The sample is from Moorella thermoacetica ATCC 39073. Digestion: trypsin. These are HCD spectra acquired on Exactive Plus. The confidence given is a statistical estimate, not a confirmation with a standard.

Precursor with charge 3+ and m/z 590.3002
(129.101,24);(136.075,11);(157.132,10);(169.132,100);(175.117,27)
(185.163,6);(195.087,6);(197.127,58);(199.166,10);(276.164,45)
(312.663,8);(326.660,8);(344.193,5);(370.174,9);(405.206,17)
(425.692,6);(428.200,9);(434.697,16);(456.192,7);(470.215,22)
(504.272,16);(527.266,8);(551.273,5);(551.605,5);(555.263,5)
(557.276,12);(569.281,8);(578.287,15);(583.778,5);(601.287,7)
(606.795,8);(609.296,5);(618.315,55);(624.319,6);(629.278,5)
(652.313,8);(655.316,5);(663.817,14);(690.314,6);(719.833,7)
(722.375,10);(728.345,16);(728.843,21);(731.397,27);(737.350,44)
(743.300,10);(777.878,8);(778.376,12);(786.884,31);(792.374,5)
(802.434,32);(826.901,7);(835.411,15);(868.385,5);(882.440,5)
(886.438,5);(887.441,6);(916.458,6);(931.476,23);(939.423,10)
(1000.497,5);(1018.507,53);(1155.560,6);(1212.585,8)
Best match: VPVFNGHSEAINVETR (prob. 90%)
Share of listed intensity explained: 73%
Bond coverage: 15 of 15
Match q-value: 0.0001
Neutral mass: 1767.879 Da
Annotation:
- 169.132: a2
- 175.117: y1
- 195.087: int GH
- 197.127: b2
- 276.164: y2
- 344.193: int PVF
- 405.206: y3
- 456.192: int FNGH
- 504.272: y4
- 557.276: y15^3
- 569.281: y10-H2O^2
- 578.287: y10^2
- 601.287: y5-NH3
- 606.795: y11^2
- 618.315: y5
- 652.313: int PVFNGH
- 663.817: y12^2
- 728.345: y13-H2O^2
- 728.843: y13-NH3^2
- 731.397: y6
- 737.350: y13^2
- 777.878: y14-H2O^2
- 778.376: y14-NH3^2
- 786.884: y14^2
- 802.434: y7
- 826.901: y15-NH3^2
- 835.411: y15^2
- 931.476: y8
- 1000.497: y9-H2O
- 1018.507: y9
- 1155.560: y10
- 1212.585: y11